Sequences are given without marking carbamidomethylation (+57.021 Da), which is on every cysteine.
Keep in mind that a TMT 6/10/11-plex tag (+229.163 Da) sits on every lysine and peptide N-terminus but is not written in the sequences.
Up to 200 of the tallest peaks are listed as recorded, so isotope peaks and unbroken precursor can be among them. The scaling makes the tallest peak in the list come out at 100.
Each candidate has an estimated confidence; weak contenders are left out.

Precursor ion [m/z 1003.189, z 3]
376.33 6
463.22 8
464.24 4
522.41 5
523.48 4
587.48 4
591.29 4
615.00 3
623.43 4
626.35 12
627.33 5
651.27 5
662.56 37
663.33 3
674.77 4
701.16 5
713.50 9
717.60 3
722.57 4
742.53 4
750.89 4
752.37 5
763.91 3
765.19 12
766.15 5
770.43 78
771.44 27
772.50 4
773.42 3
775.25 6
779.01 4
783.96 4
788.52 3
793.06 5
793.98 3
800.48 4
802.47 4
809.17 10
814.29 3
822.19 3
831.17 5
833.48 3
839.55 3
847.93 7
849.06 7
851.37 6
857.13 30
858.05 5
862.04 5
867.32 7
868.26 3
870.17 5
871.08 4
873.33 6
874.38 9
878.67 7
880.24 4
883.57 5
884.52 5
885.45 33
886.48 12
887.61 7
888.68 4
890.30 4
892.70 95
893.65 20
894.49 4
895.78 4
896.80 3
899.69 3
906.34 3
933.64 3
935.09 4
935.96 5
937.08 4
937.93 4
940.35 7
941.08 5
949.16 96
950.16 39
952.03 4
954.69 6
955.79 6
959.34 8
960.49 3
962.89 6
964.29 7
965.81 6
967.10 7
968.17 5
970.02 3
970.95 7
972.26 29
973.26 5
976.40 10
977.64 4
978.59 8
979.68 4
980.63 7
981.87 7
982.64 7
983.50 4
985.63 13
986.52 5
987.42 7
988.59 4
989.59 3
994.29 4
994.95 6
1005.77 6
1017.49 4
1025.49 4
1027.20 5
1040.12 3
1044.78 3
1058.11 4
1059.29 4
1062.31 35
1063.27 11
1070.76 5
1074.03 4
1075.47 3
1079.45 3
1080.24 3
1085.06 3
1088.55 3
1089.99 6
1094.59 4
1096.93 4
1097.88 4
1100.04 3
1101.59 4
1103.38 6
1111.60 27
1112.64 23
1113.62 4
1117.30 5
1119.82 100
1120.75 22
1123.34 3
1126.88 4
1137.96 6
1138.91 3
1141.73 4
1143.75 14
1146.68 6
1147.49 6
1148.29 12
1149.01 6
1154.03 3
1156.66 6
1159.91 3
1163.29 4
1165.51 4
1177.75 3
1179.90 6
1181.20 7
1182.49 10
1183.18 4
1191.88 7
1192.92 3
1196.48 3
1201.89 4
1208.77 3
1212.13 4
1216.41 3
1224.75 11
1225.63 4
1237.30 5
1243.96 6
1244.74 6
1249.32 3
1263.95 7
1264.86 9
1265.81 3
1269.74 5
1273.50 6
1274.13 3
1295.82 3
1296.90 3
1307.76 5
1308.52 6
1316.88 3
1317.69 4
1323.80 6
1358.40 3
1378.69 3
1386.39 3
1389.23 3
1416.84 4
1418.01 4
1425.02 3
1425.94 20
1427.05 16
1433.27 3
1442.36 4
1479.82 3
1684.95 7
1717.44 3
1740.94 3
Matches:
#1 YEEAEKDCTQAILLDGSYSK	0.99
PTMs: only the fixed ones | Molecular formula: C123[13C]12H214N27[15N]3O44S | Matched intensity: 42% | Cleavages seen: 13 of 19 | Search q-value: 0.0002 | Species: Homo sapiens | Measured neutral mass: 3006.545 Da | Residues the ladder does not order: Y1-E3, K6-D7, C8-Q10
Annotated peaks:
1119.82 → b15^2
949.16 → b12^2
892.70 → b11^2
770.43 → y5
662.56 → b7^2
1062.31 → b14^2
885.45 → y6
857.13 → b10^2
1111.60 → y8
771.44 → y5 M+1
1112.64 → y8 M+1
1143.75 → y16^2
1148.29 → b16^2
886.48 → y6 M+1
626.35 → y3
1224.75 → y9
713.50 → y4
463.22 → y2
1684.95 → y13
376.33 → y1
851.37 → b5
651.27 → b3
627.33 → y3 M+1
1225.63 → y9 M+1

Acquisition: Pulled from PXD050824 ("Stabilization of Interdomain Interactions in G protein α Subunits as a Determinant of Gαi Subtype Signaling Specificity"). Species sampled: Homo sapiens. Digestion of the proteins employed trypsin. Instrument: Orbitrap Fusion (fragmentation by CID). Low-resolution MS/MS; allow 0.5 m/z on fragment masses.